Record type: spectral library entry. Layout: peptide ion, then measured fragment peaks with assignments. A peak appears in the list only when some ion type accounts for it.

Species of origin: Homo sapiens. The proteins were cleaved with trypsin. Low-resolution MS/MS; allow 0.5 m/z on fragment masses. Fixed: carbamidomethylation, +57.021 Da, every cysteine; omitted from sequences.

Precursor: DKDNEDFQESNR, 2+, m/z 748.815
```
175.1 : 228 <y1+>
226.1 : 407 <b2-H2O+>
244.1 : 368 <b2+>
341.2 : 180 <b3-H2O+>
359.2 : 310 <b3+ or y3-NH3+>
376.2 : 320 <y3+>
505.2 : 246 <y4+>
602.3 : 314 <b5+>
633.2 : 319 <y5+>
717.2 : 209 <b6+>
739.7 : 784 <p-H2O++>
780.3 : 448 <y6+>
895.4 : 421 <y7+>
1024.4 : 271 <y8+>
1138.4 : 1000 <y9+>
1139.4 : 250 <y9+ M+1>
1253.5 : 533 <y10+>
1254.5 : 330 <y10+ M+1>
```
Confidence in the match: confident